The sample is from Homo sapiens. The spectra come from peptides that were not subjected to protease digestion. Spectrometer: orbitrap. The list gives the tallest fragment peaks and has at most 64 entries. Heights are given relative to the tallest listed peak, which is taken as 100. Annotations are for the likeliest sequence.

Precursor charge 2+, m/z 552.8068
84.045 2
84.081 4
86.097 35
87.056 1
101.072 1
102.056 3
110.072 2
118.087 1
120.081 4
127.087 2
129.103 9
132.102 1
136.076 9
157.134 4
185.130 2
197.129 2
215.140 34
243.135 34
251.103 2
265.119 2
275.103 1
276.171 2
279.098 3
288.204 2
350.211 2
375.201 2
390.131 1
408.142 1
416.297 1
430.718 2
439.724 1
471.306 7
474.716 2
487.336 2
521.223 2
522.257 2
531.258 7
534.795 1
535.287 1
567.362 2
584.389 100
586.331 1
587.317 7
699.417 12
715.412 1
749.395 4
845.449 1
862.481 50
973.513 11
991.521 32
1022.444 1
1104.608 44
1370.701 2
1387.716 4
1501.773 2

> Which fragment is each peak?
132.102 -> y1 +I | 288.204 -> y2 +R | 416.297 -> y3 +K | 487.336 -> y4 +A | 584.389 -> y5 +P | 699.417 -> y6 +D | 350.211 -> y6^2 | 862.481 -> y7 +Y | 991.521 -> y8 +E | 243.135 -> b2 +LE | 521.223 -> b4 +YD | 973.513 -> b8 | 567.362 -> y5-NH3 | 845.449 -> y7-NH3 | 215.140 -> a2 | 1104.608 -> p | 251.103 -> int. YD-CO | 279.098 -> int. YD | 390.131 -> int. EYD-H2O | 408.142 -> int. EYD | 84.045 -> imm(E-H2O) | 84.081 -> imm(K-NH3) | 86.097 -> imm(L/I) | 102.056 -> imm(E) | 136.076 -> imm(Y)

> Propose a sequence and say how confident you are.
LEYDPAKRI - firm, 99%